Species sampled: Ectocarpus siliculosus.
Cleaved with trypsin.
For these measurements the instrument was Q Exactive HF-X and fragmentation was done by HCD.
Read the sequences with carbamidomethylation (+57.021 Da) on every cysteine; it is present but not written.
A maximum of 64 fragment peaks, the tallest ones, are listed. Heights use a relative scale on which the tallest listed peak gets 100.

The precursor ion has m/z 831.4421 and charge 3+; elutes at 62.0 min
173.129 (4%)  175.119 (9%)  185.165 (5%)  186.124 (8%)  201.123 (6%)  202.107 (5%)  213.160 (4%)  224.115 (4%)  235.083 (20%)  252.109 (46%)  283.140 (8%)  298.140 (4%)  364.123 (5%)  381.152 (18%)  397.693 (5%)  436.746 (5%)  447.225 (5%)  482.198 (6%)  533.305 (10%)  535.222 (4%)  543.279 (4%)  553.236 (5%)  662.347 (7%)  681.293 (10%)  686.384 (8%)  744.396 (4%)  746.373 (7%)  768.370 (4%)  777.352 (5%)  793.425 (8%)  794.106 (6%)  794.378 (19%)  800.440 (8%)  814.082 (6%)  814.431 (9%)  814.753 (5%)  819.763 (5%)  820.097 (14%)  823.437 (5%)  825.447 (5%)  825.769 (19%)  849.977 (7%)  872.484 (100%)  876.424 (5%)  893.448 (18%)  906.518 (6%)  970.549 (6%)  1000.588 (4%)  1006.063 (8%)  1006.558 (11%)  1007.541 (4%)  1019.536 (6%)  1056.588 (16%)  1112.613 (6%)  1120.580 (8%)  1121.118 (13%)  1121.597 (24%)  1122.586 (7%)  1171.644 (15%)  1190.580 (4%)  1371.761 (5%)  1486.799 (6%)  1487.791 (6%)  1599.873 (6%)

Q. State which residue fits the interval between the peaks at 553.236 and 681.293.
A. Peak-to-peak difference 128.057; matches glutamine (Q), residue mass 128.059.

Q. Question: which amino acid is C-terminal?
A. Arginine (R)

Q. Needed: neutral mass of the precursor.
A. Using (m/z − 1.00728) × 3, the mass is 2491.304 Da.

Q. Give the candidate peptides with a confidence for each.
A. {"NHETAQLVLDSLNGKPIEGTSLR": 0.99}

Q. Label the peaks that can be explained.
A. 175.119 is y1; 533.305 is y5; 662.347 is y6; 872.484 is y8; 436.746 is y8²⁺; 1000.588 is y9; 1171.644 is y11; 1371.761 is y13; 686.384 is y13²⁺; 1486.799 is y14; 1599.873 is y15; 800.440 is y15²⁺; 849.977 is y16²⁺; 906.518 is y17²⁺; 970.549 is y18²⁺; 1006.063 is y19²⁺; 1056.588 is y20²⁺; 1121.118 is y21²⁺; 793.425 is y22³⁺; 252.109 is b2; 381.152 is b3; 482.198 is b4; 553.236 is b5; 681.293 is b6; 794.378 is b7; 397.693 is b7²⁺; 893.448 is b8; 447.225 is b8²⁺; 235.083 is b2-NH3; 364.123 is b3-NH3; 535.222 is b5-H2O; 777.352 is b7-NH3; 876.424 is b8-NH3; 1190.580 is b11-H2O; 224.115 is a2; 825.447 is precursor-H2O³⁺; 825.769 is precursor-NH3³⁺; 173.129 is internal SL-CO; 185.165 is internal LV-CO; 186.124 is internal GK; 201.123 is internal SL; 213.160 is internal LV; 1006.558 is y19²⁺ isotope; 1487.791 is y14 isotope